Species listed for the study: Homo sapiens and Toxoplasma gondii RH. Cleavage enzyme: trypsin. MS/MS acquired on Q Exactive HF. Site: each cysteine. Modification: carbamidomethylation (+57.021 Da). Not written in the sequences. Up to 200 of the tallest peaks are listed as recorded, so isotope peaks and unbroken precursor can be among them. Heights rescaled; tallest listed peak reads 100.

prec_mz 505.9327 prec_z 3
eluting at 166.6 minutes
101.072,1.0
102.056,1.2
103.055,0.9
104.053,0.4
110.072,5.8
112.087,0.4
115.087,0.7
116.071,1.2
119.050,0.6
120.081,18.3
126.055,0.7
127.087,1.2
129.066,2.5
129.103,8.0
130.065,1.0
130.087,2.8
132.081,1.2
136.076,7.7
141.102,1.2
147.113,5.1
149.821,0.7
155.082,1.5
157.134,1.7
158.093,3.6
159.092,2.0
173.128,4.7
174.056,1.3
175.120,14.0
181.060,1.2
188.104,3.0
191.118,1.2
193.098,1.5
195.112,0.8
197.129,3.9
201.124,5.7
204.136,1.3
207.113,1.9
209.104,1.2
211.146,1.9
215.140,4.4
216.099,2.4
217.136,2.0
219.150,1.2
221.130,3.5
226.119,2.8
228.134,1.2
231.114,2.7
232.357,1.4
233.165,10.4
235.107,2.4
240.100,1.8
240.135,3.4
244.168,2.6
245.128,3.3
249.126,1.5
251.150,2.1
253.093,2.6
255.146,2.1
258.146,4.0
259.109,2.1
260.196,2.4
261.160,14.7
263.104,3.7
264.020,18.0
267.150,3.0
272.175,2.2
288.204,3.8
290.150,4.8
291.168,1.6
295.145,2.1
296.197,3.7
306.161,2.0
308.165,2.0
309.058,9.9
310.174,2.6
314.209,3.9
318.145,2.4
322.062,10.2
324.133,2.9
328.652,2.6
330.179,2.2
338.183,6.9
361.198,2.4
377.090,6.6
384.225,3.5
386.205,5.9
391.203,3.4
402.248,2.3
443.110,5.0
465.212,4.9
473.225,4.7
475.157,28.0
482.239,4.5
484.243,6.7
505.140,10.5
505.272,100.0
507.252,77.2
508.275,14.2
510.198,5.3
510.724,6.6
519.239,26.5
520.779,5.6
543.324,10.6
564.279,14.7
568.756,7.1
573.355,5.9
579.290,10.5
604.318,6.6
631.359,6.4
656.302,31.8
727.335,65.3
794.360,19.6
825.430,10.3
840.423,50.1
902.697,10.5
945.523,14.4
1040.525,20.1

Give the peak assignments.
Imm-Q (101.07), Imm-E (102.06), Imm-H (110.07), Imm-F (120.08), y1-H2O+ (129.10), y1-NH3+ (130.09), y1+ (147.11), a2+ (188.10), b2+ (216.10), y2-NH3+ (258.15), internal LSL-H2O (296.20), internal LSL (314.21), internal AHD (324.13), y5++ (328.65), y3-H2O+ (386.21), internal HDEQ (510.20), y4+ (519.24), y9++ (520.78), y5+ (656.30), y6+ (727.34), y7+ (840.42), y9+ (1040.53)

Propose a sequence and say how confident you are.
NTFLSLLAHDEQK
Chance of being right: 99%

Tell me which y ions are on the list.
y1, y4, y5, y6, y7 and y9.